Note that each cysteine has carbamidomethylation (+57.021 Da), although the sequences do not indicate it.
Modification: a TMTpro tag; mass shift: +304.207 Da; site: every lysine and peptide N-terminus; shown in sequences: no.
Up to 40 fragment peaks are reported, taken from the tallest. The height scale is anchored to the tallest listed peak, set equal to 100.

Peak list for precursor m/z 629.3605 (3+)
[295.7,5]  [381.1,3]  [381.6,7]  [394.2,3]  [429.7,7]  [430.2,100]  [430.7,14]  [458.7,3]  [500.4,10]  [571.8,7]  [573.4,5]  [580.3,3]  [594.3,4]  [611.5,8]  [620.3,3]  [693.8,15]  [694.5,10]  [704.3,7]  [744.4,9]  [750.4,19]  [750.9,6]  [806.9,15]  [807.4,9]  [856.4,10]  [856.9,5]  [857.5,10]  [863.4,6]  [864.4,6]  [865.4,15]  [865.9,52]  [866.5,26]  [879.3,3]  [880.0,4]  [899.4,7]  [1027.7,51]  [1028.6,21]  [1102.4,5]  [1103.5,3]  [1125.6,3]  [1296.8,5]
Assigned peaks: 500.4 -> y_4; 1027.7 -> y_9; 1296.8 -> y_12 +PGD; 295.7 -> b_2 2+ +RE; 430.2 -> b_5 2+ +PGD; 458.7 -> b_6 2+ +G; 693.8 -> b_10 2+; 750.4 -> b_11 2+ +L; 806.9 -> b_12 2+ +I; 856.4 -> b_13 2+ +V; 611.5 -> y_5-H2O; 573.4 -> b_2-NH3; 899.4 -> b_6-NH3; 620.3 -> b_9-H2O 2+; 744.4 -> y_6 or b_4; 1028.6 -> y_9 isotope
Ranked matches:
1. REPGDGLLDELIVR (prob. 0.99)
Matched intensity: 57%
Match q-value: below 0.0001
Protein: Putative cytochrome P450 (KY5_6369c, A0A291QIN3)
Residues: 199-212
Taxon: Streptomyces formicae
Stretches of unproven order: R1-E2, P3-D5, L7-E10

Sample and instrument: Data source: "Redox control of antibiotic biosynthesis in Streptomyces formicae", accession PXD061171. The sample analysed here came from Streptomyces formicae. Conditions of this sample: material: whole-cell biomass; medium: SFM agar; time: 5 days growth. Proteolysis: trypsin. Which instrument and fragmentation? Orbitrap Eclipse and CID. MS2 resolution: low (0.5 m/z tolerance).